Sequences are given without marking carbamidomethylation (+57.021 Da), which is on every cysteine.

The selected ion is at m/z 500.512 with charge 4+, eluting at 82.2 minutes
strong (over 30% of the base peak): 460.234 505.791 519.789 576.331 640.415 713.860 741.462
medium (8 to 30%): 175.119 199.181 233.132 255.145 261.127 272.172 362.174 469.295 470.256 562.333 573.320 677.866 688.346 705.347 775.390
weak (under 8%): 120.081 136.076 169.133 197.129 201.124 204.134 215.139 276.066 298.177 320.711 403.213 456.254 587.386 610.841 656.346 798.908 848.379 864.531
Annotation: {"175.119": "y1", "272.172": "y2", "403.213": "y3", "460.234": "y4", "573.320": "y5", "688.346": "y6", "848.379": "y7", "470.256": "b8++", "519.789": "b9++", "576.331": "b10++", "656.346": "b11++", "713.860": "b12++", "798.908": "b14++", "255.145": "y2-NH3", "705.347": "b12-NH3++", "276.066": "internal-CD"}
Call: RDEATRPLVICDLGMPR
Chance of being right: 99%
PTMs: only the fixed ones | Chemical formula: C83H143N27O26S2 | Calculated mass: 1998.0139 Da | Matched intensity: 55% | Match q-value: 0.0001 | Source protein: Glutamyl-tRNA reductase (hemA, P9WMP7) | Precursor neutral mass: 1998.019 Da

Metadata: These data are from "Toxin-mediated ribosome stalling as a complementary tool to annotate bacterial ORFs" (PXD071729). Source species: Mycobacterium tuberculosis H37Rv. Digested with trypsin. Note that the instrument was Orbitrap Eclipse.